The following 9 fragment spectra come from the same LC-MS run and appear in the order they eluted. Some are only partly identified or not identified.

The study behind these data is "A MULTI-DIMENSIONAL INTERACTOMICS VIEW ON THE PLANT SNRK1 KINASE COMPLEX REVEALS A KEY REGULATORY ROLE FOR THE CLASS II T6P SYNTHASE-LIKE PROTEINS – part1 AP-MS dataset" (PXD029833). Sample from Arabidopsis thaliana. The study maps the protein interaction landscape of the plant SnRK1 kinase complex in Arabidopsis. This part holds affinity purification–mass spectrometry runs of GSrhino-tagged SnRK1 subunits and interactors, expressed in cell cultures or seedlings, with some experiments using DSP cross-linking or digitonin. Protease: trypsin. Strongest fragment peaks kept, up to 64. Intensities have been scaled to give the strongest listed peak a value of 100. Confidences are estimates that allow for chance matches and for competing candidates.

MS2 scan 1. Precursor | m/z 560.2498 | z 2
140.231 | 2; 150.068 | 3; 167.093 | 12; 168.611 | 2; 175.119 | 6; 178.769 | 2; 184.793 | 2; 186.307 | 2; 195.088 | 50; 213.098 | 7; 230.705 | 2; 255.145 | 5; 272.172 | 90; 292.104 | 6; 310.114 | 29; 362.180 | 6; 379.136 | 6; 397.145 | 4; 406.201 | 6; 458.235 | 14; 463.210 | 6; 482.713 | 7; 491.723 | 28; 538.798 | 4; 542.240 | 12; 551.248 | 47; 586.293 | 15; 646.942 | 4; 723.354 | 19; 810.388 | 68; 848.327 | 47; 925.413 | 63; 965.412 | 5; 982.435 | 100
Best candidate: HGN[Deamidated]SHQGEPR
P(correct): 99%
Share of listed intensity explained: 93%
Peak annotations: y1+ (175.119), y2+ (272.172), y4+ (458.235), y5+ (586.293), y6+ (723.354), y6++ (362.180), y7+ (810.388), y8+ (925.413), y8++ (463.210), y9+ (982.435), y9++ (491.723), b2+ (195.088), b3+ (310.114), b4+ (397.145), b8+ (848.327), y2-NH3+ (255.145), y9-NH3+ (965.412), y9-H2O++ (482.713), b3-H2O+ (292.104), b4-H2O+ (379.136), a2+ (167.093), precursor-H2O++ (551.248)

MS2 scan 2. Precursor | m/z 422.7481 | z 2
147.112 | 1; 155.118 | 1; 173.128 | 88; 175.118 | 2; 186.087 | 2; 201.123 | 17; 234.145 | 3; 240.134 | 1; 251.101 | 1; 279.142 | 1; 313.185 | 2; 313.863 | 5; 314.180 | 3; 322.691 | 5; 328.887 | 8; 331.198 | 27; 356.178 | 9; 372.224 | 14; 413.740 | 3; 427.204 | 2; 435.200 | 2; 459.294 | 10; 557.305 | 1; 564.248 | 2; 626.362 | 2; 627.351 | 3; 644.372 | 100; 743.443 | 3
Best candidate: TVGQKPSK
P(correct): 99%
Share of listed intensity explained: 89% | Termini: one end was not made by the enzyme
Peak annotations: y1+ (147.112), y2+ (234.145), y3+ (331.198), y4+ (459.294), y6+ (644.372), y6++ (322.691), y7+ (743.443), y7++ (372.224), b2+ (201.123), y3-H2O+ (313.185), y6-H2O+ (626.362), y6-NH3+ (627.351), y6-NH3++ (314.180), b3-H2O+ (240.134), a2+ (173.128), precursor-H2O++ (413.740), int. GQ (186.087)

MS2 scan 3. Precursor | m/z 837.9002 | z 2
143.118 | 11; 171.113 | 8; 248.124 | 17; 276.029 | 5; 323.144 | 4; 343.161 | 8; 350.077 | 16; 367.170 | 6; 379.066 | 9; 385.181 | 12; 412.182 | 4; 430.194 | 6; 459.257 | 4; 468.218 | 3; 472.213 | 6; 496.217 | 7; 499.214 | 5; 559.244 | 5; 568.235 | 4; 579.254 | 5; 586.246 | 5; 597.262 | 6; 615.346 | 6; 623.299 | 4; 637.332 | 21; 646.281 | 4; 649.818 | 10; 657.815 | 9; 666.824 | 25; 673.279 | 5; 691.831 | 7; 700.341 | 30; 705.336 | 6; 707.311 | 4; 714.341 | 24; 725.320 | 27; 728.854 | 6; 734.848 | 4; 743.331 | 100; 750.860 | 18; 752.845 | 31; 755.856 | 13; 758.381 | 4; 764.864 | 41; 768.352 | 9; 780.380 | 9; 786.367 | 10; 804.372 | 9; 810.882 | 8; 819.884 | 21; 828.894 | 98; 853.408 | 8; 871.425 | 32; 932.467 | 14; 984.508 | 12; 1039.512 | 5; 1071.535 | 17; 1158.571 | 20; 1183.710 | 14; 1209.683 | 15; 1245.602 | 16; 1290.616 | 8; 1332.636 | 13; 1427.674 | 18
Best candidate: GLGDSSSSLKPSSSHTQ
P(correct): 99%
Share of listed intensity explained: 73% | Termini: one end was not made by the enzyme
Peak annotations: y2+ (248.124), y3+ (385.181), y4+ (472.213), y5+ (559.244), y6+ (646.281), y7+ (743.331), y8+ (871.425), y9+ (984.508), y10+ (1071.535), y11+ (1158.571), y12+ (1245.602), y13+ (1332.636), y13++ (666.824), y15++ (752.845), b2+ (171.113), b4+ (343.161), b5+ (430.194), b9+ (804.372), b10+ (932.467), b14+ (1290.616), b15+ (1427.674), b15++ (714.341), b16++ (764.864), y3-H2O+ (367.170), y7-H2O+ (725.320), y8-H2O+ (853.408), y13-H2O++ (657.815), b5-H2O+ (412.182), b6-H2O+ (499.214), b7-H2O+ (586.246), b8-H2O+ (673.279), b9-H2O+ (786.367), b15-H2O++ (705.336), b16-H2O++ (755.856), a2+ (143.118), precursor-H2O++ (828.894), int. PSSSH (496.217), int. PSSSHT (597.262)

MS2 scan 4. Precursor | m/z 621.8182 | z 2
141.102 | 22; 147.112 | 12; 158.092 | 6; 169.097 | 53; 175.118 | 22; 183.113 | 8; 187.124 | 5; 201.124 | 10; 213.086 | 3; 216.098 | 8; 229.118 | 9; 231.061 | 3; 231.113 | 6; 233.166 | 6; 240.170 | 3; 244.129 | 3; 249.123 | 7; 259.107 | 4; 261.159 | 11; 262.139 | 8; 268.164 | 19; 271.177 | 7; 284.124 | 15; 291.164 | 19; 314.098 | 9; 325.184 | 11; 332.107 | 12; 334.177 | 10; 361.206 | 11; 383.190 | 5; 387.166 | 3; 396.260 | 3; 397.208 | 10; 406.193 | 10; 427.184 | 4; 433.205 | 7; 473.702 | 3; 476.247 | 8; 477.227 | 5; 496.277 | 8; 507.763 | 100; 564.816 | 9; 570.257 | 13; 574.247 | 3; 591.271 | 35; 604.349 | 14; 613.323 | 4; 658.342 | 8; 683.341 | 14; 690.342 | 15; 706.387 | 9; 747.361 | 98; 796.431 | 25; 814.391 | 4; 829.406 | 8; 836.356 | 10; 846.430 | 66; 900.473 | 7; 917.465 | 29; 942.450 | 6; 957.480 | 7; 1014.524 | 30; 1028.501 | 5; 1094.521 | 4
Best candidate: LDPAVGVNAN[Deamidated]SGK
P(correct): 98%
Share of listed intensity explained: 65%
Peak annotations: y1+ (147.112), y3+ (291.164), y4+ (406.193), y5+ (477.227), y6+ (591.271), y7+ (690.342), y8+ (747.361), y9+ (846.430), y10+ (917.465), y11+ (1014.524), y11++ (507.763), b2+ (229.118), b4+ (397.208), b5+ (496.277), y6-NH3+ (574.247), y9-NH3+ (829.406), a2+ (201.124), int. PA-CO (141.102), int. PA (169.097), int. DP (213.086), int. PAV (268.164), int. DPA (284.124), int. PAVG (325.184), int. DPAV (383.190)

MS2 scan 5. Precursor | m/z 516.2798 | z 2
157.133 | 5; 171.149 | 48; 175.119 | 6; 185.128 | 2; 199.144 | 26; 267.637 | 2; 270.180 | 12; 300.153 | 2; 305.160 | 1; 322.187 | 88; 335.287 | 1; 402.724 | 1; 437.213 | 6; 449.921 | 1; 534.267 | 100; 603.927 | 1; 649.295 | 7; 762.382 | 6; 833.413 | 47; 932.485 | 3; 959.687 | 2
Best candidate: VVALDPN[Deamidated]FR
P(correct): 99%
Share of listed intensity explained: 98%
Peak annotations: y1+ (175.119), y2+ (322.187), y3+ (437.213), y4+ (534.267), y4++ (267.637), y5+ (649.295), y6+ (762.382), y7+ (833.413), y8+ (932.485), b2+ (199.144), b3+ (270.180), y2-NH3+ (305.160), a2+ (171.149), int. AL-CO (157.133), int. AL (185.128), int. ALD (300.153)

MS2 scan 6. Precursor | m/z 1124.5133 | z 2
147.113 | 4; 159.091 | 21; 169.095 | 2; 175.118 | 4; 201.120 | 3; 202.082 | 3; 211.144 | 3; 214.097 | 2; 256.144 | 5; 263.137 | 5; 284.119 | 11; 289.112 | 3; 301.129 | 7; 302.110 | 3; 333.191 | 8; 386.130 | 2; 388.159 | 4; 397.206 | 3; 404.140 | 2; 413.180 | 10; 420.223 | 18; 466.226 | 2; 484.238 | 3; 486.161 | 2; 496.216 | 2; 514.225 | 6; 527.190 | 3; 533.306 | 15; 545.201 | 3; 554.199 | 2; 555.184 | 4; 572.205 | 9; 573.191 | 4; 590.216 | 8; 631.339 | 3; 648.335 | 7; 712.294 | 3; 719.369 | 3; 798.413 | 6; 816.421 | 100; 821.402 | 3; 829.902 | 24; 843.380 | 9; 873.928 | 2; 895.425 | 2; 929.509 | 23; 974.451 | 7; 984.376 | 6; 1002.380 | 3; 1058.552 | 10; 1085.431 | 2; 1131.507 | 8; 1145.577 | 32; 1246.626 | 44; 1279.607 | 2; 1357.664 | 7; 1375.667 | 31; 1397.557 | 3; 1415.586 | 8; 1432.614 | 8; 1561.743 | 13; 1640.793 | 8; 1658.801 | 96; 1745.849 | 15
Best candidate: WNSN[Deamidated]SPWETSELPADLSWK
P(correct): 95%
Share of listed intensity explained: 87%
Peak annotations: y1+ (147.113), y2+ (333.191), y3+ (420.223), y4+ (533.306), y5+ (648.335), y6+ (719.369), y7+ (816.421), y8+ (929.509), y9+ (1058.552), y10+ (1145.577), y11+ (1246.626), y12+ (1375.667), y13+ (1561.743), y14+ (1658.801), y14++ (829.902), y15+ (1745.849), y17++ (974.451), b2+ (301.129), b3+ (388.159), b5+ (590.216), b8+ (1002.380), b12+ (1432.614), y7-H2O+ (798.413), y12-H2O+ (1357.664), y14-H2O+ (1640.793), y14-NH3++ (821.402), b4-NH3+ (486.161), b5-H2O+ (572.205), b5-NH3+ (573.191), b8-H2O+ (984.376), b9-H2O+ (1085.431), b12-NH3+ (1415.586), int. NS (202.082), int. LP (211.144), int. LPAD (397.206), int. NSN[Deamidated]S (404.140), int. PWE (413.180), int. PADLS (484.238), int. PWET (514.225), imm W (159.091)

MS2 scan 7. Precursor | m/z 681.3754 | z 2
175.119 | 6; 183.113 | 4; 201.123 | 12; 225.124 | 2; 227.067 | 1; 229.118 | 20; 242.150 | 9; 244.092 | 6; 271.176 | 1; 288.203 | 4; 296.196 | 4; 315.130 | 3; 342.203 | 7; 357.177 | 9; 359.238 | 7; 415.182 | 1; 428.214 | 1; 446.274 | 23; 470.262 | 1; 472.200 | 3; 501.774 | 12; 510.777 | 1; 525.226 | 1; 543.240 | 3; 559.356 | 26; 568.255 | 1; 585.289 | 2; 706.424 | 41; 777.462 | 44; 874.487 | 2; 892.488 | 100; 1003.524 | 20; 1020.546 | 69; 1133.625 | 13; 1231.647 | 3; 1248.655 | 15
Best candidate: EVLAGDVKIFDR
P(correct): 75%
Peak annotations: y1+ (175.119), y6+ (777.462), y7+ (892.488), y9+ (1020.546), y9++ (510.777), y10+ (1133.625), b2+ (229.118), b3+ (342.203), b5+ (470.262), b6+ (585.289), y9-NH3+ (1003.524), y9-H2O++ (501.774), a2+ (201.123), int. LAG (242.150), int. AGD (244.092), int. LAGD (357.177)

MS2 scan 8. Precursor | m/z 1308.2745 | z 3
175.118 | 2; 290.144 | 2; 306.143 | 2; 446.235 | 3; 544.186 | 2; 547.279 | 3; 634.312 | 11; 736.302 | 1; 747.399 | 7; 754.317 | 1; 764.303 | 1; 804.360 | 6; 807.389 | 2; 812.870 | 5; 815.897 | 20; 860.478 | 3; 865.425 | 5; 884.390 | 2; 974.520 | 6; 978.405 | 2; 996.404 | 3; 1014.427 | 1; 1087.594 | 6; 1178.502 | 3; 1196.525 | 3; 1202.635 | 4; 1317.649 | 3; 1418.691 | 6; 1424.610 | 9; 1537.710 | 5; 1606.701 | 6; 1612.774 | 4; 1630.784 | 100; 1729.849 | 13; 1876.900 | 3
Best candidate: YLGDQ[Deamidated]DATMSILDISMMTGFSPDVEDLKTLSTGVDR
P(correct): 80%
Peak annotations: y1+ (175.118), y2+ (290.144), y4+ (446.235), y5+ (547.279), y6+ (634.312), y7+ (747.399), b7+ (764.303), b9+ (996.404), b11+ (1196.525), b13+ (1424.610), b14+ (1537.710), b9-H2O+ (978.405), b11-H2O+ (1178.502), b15-H2O+ (1606.701), int. TGF (306.143)

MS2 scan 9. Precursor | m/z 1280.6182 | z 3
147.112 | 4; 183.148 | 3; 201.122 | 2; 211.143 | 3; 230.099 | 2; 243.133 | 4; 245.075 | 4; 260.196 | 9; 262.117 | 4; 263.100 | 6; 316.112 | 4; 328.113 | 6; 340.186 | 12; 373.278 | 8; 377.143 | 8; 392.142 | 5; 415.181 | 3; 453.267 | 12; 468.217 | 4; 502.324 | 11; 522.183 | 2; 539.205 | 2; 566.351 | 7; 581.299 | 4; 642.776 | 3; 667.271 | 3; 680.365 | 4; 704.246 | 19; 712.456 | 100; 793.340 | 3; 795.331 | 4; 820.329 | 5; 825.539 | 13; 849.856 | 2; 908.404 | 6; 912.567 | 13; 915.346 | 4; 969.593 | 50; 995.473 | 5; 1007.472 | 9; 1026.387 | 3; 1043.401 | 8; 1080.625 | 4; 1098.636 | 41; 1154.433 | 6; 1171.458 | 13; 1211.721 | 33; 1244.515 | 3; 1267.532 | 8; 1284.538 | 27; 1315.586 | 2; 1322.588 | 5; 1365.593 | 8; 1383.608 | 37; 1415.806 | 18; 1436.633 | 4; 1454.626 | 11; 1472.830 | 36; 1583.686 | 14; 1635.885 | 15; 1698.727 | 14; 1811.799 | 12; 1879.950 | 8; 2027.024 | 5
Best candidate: GGFDPDDPNQQIVAEDIFDEYGGFLEGSIPIEILK at M+2
P(correct): 50%
Competing matches: GGFDPDDPNQQIVAEDIFDEYGGFLEGSIPIELLK at M+2 (confidence 50%)
Leucine and isoleucine cannot be told apart here.
Peak annotations (best match): y1+ (147.112), y2+ (260.196), y3+ (373.278), y4+ (502.324), y6+ (712.456), y7+ (825.539), y8+ (912.567), y9+ (969.593), y10+ (1098.636), y11+ (1211.721), y13+ (1415.806), y14+ (1472.830), y15+ (1635.885), y17+ (1879.950), y18+ (2027.024), b3+ (262.117), b4+ (377.143), b7+ (704.246), b9+ (915.346), b10+ (1043.401), b11+ (1171.458), b12+ (1284.538), b13+ (1383.608), b15+ (1583.686), b16+ (1698.727), b17+ (1811.799), y10-H2O+ (1080.625), b11-NH3+ (1154.433), b13-H2O+ (1365.593), b14-H2O+ (1436.633), int. IP-CO (183.148), int. SI (201.122), int. IP (211.143), int. LE (243.133), int. ED (245.075), int. FD (263.100), int. AED (316.112), int. DPD (328.113), int. PIE (340.186), int. FDE (392.142), int. VAED (415.181), int. IPIE (453.267), int. PNQQ (468.217), int. PDDPN (539.205), int. PIEIL (566.351), int. PNQQI (581.299), int. PNQQIV (680.365)